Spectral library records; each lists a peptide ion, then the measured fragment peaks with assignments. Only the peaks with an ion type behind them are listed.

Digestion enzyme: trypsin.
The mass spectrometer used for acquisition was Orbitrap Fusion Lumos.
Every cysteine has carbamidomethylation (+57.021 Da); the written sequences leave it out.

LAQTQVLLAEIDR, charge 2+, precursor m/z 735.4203
[829.473,999] = y7+
[1157.641,800] = y10+
[928.539,785] = y8+
[1056.597,584] = y9+
[175.118,454] = y1+
[603.307,446] = y5+
[716.388,433] = y6+
[403.228,148] = y3+
[230.113,136] = internal QT
[532.269,129] = y4+
[185.127,128] = b2+
[1039.571,125] = y9-NH3+
[212.102,108] = internal QT-H2O
[313.186,104] = b3+
[157.133,102] = a2+
[329.183,100] = internal TQV
[1267.691,94] = y11-H2O+
Chance of being right: 0.99

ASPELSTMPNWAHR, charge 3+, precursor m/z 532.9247
[780.391,999] = y6+
[1099.511,205] = y9+
[763.364,203] = y13++
[683.338,192] = y5+
[569.295,190] = y4+
[227.103,174] = internal PE
[383.215,142] = y3+
[911.430,131] = y7+
[1212.596,131] = y10+
[1012.481,102] = y8+
[199.108,96] = internal PE-CO
[340.187,96] = internal PEL
[175.119,65] = y1+
[312.179,62] = y2+
[659.307,51] = internal PELSTM
[212.103,48] = internal PN
[1341.640,47] = y11+
[528.267,47] = internal PELST
[159.092,42] = imm(W)
[1438.695,42] = y12+
[1082.487,42] = y9-NH3+
[1421.666,42] = y12-NH3+
[159.076,37] = b2+
[427.219,33] = internal SPEL
[666.313,31] = y5-NH3+
[552.269,31] = y4-NH3+
[1195.576,30] = y10-NH3+
[894.406,29] = y7-NH3+
[1323.625,23] = y11-H2O+
Chance of being right: 0.99

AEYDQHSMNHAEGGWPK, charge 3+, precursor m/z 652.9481
[244.166,999] = y2+
[173.092,460] = a2+
[201.087,344] = b2+
[1213.538,325] = y11+
[744.370,313] = y7+
[1350.609,294] = y12+
[1461.644,269] = y13-NH3+
[673.336,248] = y6+
[226.155,229] = y2-H2O+
[1076.418,229] = b9+
[159.091,218] = imm(W)
[607.254,207] = b10++
[1527.608,204] = b14+
[1756.750,188] = y15+
[544.291,184] = y5+
[1126.522,167] = y10+
[1593.697,153] = y14+
[881.426,139] = y8+
[1460.637,123] = y13-H2O+
Chance of being right: 0.99

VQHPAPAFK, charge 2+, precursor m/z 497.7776
[630.361,999] = y6+
[462.271,792] = y4+
[767.419,492] = y7+
[110.071,424] = imm(H)
[365.194,371] = b3+
[294.182,192] = y2+
[129.102,172] = y1-H2O+
[147.113,168] = y1+
[337.188,137] = internal PAPA
[169.097,135] = internal PA
[120.080,127] = imm(F)
[484.255,122] = internal PAPAF
[130.086,113] = y1-NH3+
[228.134,109] = b2+
[316.167,97] = internal PAF
[701.376,93] = b7+
[347.184,92] = b3-H2O+
[211.108,92] = b2-NH3+
[235.119,87] = internal HP
Chance of being right: 0.99

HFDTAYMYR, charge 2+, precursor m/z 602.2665
[1066.454,999] = y8+
[919.390,841] = y7+
[804.365,471] = y6+
[257.139,337] = a2+
[285.134,237] = b2+
[175.119,149] = y1+
[703.322,81] = y5+
[632.284,71] = y4+
[321.155,68] = y2-NH3+
[452.196,59] = y3-NH3+
[136.076,58] = imm(Y)
[382.151,58] = b3-H2O+
[786.371,51] = y6-H2O+
[902.373,43] = y7-NH3+
[735.305,42] = b6+
[1048.449,38] = y8-H2O+
Chance of being right: 0.99